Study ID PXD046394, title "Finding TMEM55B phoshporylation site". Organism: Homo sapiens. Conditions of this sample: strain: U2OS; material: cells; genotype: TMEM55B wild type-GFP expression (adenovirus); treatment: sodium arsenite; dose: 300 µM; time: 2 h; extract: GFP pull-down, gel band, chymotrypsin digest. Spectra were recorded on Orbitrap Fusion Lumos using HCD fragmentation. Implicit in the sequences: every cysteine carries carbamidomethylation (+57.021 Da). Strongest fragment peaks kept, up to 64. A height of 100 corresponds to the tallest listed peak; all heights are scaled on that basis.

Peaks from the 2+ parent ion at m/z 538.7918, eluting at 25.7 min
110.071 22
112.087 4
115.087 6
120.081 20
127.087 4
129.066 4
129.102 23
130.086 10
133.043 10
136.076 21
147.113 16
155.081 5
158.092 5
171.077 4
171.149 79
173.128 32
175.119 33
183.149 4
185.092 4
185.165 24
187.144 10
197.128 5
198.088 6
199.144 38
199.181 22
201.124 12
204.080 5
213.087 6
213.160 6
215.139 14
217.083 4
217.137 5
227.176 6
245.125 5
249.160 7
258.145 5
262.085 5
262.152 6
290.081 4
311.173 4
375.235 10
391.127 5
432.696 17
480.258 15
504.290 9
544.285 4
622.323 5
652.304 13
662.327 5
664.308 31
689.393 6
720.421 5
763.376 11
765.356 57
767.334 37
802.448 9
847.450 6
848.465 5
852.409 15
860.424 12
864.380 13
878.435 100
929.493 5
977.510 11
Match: VVLTCELSR, probability 0.99
Elemental formula: C45H81N13O15S
Monoisotopic mass: 1075.5696 Da
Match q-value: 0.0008
Source protein: Obscurin-like protein 1 (OBSL1, O75147)
Protein positions: 734-742
Organism: Homo sapiens
Stretches of unproven order: C5-E6
Annotation: 112.09 is immonium R-NH3, 133.04 is immonium C(cam), 158.09 is y1-NH3, 171.15 is a2, 173.13 is int LS-CO, 175.12 is y1, 185.17 is int VL-CO, 187.14 is int LT-CO, 197.13 is int LT-H2O, 199.14 is b2, 201.12 is int LS, 213.16 is int VL, 215.14 is int LT, 245.13 is y2-NH3, 262.09 is int TC, 262.15 is y2, 290.08 is int CE, 375.24 is y3, 391.13 is int TCE, 480.26 is y8-H2O^2+, 664.31 is y5, 765.36 is y6, 860.42 is y7-H2O, 878.44 is y7, 977.51 is y8